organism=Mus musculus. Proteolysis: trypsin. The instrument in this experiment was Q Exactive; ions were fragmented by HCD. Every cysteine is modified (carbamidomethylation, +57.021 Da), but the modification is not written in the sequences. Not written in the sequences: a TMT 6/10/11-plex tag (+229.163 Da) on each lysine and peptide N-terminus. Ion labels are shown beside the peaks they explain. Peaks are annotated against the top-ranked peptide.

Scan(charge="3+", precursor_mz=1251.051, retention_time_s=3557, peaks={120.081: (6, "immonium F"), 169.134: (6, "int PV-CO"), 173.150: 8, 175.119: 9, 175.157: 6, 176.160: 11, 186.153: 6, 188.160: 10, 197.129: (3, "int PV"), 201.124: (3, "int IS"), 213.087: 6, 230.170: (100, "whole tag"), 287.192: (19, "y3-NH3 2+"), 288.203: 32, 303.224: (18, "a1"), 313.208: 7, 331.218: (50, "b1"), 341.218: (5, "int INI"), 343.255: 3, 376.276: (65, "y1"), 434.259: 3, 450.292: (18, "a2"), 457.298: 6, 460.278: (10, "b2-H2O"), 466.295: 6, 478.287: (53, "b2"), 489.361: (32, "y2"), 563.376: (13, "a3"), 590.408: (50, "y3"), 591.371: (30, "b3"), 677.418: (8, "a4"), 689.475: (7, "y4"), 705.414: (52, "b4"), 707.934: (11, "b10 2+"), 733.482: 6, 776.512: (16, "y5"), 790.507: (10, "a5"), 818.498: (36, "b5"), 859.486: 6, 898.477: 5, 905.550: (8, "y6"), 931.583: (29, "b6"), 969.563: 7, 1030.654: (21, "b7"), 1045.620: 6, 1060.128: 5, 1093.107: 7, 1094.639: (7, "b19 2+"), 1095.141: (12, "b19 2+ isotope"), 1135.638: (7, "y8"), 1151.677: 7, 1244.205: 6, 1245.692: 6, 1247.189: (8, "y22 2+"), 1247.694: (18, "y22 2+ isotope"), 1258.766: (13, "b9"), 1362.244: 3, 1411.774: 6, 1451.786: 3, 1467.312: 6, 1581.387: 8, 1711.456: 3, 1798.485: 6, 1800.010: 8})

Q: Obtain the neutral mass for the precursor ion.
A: The calculation (m/z − 1.00728) × 3 returns 3750.131 Da.

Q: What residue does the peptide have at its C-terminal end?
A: That is lysine (K).

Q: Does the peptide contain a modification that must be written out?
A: No, none to report.

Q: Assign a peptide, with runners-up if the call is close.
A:
  TFINIIVLDRPGPPTGPVAISDITEESVTLK	almost certain

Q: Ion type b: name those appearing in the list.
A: b1, b2, b3, b4, b5, b6, b7, b9, b10 and b19.

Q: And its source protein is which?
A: Titin (Ttn, A2ASS6), residues 28349 to 28379.